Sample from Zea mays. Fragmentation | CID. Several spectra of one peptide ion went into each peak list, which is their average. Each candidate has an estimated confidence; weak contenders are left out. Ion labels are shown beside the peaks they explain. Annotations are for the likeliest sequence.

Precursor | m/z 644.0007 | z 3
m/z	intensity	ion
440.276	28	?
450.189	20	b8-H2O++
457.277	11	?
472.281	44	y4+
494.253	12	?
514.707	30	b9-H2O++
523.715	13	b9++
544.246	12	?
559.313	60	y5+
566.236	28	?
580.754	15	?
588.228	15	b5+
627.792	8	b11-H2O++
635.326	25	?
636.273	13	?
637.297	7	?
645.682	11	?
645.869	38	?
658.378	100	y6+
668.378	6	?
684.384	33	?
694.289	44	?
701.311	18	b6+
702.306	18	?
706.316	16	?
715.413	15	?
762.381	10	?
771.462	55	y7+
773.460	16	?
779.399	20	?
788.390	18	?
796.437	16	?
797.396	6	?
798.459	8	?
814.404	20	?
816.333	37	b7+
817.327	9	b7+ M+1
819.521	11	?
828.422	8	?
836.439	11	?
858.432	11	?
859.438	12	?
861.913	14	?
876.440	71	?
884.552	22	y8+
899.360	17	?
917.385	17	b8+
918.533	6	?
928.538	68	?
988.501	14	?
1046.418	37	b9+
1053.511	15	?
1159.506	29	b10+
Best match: NRDDSIDTELLVSPSIR [high]
Molecular formula: C80H136N24O31 | Calculated mass: 1928.9803 Da | Explained intensity: 42%